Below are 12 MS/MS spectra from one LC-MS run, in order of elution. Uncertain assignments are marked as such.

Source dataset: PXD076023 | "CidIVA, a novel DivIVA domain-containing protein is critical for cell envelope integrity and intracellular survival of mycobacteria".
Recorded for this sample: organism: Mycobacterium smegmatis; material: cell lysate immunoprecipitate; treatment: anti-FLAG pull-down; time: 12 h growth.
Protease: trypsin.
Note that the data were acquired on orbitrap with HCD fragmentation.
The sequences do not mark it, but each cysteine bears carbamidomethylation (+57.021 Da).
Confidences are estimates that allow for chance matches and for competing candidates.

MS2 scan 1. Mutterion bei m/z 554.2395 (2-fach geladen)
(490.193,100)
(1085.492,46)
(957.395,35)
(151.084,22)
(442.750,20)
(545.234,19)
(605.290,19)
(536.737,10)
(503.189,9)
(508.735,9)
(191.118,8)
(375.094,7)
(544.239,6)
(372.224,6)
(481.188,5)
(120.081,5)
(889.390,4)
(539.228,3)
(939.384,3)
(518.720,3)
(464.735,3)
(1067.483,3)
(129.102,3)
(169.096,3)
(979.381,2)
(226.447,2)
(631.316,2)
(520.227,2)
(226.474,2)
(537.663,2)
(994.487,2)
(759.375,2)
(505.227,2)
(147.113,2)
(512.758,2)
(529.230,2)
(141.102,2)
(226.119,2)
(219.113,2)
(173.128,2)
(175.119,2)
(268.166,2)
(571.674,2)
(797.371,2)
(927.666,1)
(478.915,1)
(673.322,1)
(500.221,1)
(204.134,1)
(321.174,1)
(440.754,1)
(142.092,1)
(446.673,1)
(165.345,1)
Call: unassigned

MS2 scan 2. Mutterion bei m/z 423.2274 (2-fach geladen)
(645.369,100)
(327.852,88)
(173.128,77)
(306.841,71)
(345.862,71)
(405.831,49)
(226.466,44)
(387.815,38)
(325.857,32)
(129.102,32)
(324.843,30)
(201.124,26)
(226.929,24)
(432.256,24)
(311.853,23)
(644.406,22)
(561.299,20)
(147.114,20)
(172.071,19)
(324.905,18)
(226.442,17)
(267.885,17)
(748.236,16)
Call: NGIEREK
Confidence: moderate, 70%
Competing matches: another sequence or form - very weak, 30%
Annotation:
* 129.102 = y1-H2O
* 432.256 = y3
* 561.299 = y4
* 147.114 = y1
* 172.071 = b2

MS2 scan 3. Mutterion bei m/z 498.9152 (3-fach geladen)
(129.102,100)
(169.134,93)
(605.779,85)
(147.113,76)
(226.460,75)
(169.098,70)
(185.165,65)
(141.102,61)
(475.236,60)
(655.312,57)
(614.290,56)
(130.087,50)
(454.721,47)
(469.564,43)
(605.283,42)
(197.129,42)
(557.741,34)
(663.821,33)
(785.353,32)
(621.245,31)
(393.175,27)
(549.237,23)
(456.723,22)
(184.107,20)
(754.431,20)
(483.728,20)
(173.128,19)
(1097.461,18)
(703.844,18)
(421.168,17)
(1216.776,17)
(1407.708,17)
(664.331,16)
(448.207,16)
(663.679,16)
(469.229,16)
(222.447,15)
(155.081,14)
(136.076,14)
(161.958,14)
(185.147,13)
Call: not identified

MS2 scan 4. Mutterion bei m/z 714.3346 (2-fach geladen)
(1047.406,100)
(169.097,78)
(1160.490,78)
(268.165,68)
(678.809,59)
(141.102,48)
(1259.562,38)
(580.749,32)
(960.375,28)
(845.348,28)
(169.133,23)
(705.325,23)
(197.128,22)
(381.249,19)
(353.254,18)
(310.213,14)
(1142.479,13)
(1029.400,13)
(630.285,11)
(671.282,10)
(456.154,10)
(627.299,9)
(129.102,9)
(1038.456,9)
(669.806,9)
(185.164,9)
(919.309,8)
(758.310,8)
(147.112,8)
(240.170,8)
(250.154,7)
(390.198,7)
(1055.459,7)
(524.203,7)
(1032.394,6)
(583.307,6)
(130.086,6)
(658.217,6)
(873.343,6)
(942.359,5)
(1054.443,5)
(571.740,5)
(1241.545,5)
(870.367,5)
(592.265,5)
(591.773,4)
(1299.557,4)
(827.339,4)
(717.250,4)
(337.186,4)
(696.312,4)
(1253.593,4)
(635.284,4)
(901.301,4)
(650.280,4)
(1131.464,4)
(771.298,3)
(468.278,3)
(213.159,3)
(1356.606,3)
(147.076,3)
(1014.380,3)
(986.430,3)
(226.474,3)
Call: none found

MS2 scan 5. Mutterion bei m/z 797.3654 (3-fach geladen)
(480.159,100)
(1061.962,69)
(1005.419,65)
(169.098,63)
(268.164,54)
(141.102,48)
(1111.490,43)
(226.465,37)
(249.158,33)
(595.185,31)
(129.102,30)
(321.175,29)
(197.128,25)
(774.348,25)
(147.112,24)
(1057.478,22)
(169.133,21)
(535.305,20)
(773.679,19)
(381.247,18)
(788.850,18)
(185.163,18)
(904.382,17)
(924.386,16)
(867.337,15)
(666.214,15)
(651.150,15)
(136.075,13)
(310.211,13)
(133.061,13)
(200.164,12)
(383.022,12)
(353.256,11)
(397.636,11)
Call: not identified

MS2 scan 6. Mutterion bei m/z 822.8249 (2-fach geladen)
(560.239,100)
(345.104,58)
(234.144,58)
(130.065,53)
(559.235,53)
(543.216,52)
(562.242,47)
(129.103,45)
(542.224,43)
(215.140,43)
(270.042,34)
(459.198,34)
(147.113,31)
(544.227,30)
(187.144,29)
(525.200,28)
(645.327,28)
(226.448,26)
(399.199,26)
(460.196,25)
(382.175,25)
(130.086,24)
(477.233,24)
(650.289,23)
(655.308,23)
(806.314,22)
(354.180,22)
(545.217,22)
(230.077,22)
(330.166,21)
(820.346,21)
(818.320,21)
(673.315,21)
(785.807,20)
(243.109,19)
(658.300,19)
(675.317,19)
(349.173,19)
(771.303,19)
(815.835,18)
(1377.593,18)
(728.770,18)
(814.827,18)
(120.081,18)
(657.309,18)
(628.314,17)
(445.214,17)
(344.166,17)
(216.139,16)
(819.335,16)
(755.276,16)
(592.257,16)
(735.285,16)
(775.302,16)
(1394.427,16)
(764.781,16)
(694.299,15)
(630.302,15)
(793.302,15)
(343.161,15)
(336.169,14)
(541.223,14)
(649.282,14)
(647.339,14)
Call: no confident match

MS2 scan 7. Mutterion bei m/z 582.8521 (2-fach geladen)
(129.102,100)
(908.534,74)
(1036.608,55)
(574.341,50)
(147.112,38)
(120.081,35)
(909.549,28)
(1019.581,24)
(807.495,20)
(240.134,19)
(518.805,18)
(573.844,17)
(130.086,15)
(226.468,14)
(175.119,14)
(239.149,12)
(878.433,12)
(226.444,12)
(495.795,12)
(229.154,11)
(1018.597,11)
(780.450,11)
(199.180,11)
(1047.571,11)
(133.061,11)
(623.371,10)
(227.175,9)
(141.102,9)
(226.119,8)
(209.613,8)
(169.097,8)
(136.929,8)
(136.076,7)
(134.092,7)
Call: not identified

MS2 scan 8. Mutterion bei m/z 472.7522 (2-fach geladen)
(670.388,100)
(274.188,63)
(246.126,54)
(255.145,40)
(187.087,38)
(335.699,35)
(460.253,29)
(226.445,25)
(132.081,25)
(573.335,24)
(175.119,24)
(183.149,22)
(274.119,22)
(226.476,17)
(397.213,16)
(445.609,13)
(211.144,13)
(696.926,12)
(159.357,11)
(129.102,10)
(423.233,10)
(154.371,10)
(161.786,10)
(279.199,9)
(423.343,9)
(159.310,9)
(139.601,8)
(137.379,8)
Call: none found

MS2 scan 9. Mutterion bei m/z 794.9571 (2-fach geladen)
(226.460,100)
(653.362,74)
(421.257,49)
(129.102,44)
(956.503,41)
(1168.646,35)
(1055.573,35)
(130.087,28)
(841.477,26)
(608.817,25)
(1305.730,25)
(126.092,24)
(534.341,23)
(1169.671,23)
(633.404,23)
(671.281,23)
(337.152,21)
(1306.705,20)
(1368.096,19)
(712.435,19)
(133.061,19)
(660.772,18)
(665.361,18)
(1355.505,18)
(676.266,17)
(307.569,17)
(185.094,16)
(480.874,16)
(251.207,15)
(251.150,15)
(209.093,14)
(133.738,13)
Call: [Acetyl]-LKHLVDEPQNLIK
Confidence: moderate, 70%
Competing matches: LK[Acetyl]HLVDEPQNLIK - very weak, 25%
Localization is not certain.
Annotation under the best match:
* 653.362 = y11²⁺
* 421.257 = b3
* 129.102 = y1-H2O
* 956.503 = y8
* 1168.646 = y10
* 1055.573 = y9
* 130.087 = y1-NH3
* 841.477 = y7
* 608.817 = b10²⁺
* 1305.730 = y11
* 534.341 = b4
* 633.404 = b5
* 712.435 = y6
* 665.361 = b11²⁺
* 251.150 = int. HL

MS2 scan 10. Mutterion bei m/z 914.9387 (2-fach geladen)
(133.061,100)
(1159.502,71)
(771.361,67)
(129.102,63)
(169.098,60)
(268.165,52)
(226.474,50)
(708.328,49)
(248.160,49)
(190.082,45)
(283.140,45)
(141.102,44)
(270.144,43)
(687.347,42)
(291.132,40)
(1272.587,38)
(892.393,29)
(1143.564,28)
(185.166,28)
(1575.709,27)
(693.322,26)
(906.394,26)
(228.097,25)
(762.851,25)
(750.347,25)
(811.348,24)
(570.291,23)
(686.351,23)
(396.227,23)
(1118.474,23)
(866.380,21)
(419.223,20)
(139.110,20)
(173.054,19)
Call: no reliable match

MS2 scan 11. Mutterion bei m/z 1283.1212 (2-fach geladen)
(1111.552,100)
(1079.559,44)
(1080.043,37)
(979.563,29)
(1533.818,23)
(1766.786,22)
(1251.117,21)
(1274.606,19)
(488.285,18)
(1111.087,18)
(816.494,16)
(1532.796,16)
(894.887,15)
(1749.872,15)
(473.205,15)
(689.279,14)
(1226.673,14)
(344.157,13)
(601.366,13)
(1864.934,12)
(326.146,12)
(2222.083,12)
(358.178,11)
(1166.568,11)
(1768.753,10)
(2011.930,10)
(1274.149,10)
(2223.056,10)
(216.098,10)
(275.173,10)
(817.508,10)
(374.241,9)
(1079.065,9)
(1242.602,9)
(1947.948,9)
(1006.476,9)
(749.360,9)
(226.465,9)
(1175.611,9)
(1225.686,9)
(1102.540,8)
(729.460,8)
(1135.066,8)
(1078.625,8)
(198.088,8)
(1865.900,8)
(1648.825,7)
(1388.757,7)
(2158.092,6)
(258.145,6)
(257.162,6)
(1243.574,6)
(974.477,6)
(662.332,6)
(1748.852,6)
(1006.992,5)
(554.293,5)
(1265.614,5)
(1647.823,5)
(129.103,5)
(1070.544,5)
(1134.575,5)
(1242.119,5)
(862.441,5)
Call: no reliable match

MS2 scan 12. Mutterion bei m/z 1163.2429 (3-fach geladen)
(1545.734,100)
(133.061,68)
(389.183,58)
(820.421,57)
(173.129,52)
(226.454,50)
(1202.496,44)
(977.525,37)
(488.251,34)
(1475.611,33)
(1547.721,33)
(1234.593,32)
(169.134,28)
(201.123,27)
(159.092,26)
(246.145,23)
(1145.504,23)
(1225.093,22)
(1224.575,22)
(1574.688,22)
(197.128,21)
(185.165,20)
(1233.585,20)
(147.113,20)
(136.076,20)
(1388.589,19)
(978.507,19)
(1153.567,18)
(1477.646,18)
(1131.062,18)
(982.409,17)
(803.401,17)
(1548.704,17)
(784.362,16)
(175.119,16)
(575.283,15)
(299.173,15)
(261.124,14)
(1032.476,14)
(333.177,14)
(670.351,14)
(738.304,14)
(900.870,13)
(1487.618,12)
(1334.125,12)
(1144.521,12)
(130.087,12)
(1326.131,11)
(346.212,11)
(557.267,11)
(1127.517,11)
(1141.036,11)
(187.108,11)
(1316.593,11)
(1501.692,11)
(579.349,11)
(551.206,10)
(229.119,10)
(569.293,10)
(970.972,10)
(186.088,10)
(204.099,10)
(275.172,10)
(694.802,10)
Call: no reliable match